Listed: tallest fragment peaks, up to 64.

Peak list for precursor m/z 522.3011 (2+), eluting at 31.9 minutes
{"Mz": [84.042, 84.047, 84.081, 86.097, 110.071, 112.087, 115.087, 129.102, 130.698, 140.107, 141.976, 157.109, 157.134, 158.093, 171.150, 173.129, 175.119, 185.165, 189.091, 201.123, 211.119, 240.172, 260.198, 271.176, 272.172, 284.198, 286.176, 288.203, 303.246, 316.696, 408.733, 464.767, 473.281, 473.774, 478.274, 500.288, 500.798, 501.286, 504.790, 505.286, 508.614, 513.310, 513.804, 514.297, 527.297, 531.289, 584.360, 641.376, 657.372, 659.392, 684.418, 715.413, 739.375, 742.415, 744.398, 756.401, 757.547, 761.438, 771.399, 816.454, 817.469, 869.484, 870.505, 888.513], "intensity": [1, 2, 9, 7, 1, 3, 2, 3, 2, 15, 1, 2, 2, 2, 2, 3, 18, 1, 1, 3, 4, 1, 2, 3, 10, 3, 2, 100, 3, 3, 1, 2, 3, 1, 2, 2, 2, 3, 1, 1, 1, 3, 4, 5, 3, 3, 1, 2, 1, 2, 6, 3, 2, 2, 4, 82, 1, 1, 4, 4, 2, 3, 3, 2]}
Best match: ARTK(+56.03)AGDLR (90%)
Modifications: propionylation on K4
Formula: C43H78N16O14
Monoisotopic mass: 1042.5883 Da
Share of listed intensity explained: 66%
Bonds covered: 6 of 8
Species: Homo sapiens
Measured neutral mass: 1042.588 Da
Order not fixed by the main ion series: A1-R2, A5-G6
Ion assignments:
y2+	288.203
b7+	756.401
y1+	175.119
imm L/I	86.097
y7+	816.454
b2-NH3+	211.119
y2-NH3+	271.176
y5+	531.289
b4+	513.310
imm R-NH3	112.087
b8+	869.484
y6+	715.413
y1-NH3+	158.093
b6+	641.376
int TK(+56.03)	286.176
y8-NH3++	478.274
y1-H2O+	157.109
b7-NH3+	739.375
y7++	408.733

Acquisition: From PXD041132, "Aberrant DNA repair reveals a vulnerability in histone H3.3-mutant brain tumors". The specimen is from Homo sapiens. Conditions of this sample: strain: U2OS; material: cells (histone gel bands from total extract). Digestion enzyme: trypsin. Instrument = Q Exactive HF; fragmentation = HCD.